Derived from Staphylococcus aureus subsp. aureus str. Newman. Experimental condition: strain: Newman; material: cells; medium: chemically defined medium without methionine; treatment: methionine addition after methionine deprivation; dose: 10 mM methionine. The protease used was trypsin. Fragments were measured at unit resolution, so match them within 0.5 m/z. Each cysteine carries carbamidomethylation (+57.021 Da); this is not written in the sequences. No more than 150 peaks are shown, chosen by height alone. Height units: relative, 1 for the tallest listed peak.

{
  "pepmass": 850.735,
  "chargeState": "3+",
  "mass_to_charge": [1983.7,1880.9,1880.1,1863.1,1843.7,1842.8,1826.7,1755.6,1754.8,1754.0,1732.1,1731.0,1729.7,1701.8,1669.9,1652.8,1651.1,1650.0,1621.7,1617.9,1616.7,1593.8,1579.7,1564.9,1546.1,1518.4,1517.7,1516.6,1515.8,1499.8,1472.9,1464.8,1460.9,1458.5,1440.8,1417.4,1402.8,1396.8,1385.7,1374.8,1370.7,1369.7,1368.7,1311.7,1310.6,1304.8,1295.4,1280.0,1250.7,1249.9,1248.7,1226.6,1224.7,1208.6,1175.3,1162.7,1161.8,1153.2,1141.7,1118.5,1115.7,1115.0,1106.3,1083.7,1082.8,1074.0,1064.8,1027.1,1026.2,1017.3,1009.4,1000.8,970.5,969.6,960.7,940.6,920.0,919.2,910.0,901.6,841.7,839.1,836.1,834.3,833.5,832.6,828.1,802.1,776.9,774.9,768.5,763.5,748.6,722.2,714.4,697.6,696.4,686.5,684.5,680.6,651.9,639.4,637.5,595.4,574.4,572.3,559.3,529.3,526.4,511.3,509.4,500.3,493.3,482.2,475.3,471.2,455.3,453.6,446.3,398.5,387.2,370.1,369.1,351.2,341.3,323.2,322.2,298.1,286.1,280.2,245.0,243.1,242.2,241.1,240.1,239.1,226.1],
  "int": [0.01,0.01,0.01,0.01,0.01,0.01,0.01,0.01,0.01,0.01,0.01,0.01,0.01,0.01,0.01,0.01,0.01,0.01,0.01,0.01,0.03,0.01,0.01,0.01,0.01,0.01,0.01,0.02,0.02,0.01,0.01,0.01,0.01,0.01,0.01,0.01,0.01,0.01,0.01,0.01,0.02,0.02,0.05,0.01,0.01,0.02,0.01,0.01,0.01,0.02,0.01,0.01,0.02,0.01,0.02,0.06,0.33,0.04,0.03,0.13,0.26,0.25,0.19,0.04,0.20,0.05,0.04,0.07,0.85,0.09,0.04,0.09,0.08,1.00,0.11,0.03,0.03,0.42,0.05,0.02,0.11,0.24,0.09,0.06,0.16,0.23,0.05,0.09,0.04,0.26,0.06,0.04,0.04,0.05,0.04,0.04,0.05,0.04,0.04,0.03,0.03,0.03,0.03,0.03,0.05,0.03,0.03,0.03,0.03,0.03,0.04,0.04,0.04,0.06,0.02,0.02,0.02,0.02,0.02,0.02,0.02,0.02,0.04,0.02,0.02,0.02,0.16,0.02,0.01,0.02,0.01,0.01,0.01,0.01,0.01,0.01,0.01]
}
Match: EVSALLTFSNEHASYTEHPDHR[+10.0083]
Posterior probability: 99%
Competing matches: none found
Modified residues: a heavy SILAC label on R22; Molecular formula: C104[13C]6H162N28[15N]4O38; Calculated monoisotopic mass: 2549.1810 Da; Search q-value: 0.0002; Protein match: Glutamate racemase (murI, A6QG53); Location: 214-235; Organism: Staphylococcus aureus; Residues the ladder does not order: E1-V2, F8-S9, N10-E11, H12-E17, H18-D20, H21-R22
What each peak is:
322.2,y2
680.6,y11²⁺
802.1,y13²⁺
919.2,y15²⁺
969.6,y16²⁺
1026.2,y17²⁺
684.5,y17³⁺
1082.8,y18²⁺
722.2,y18³⁺
1118.5,y19²⁺
1161.8,y20²⁺
774.9,y20³⁺
387.2,b4
500.3,b5
714.4,b7
940.6,b17²⁺
1115.0,b20²⁺
910.0,y15-H2O²⁺
1017.3,y17-H2O²⁺
298.1,b3-H2O
369.1,b4-H2O
482.2,b5-H2O
595.4,b6-H2O
696.4,b7-H2O
1000.8,b18-NH3²⁺
1106.3,b20-H2O²⁺
960.7,y16-H2O²⁺ or y16-NH3²⁺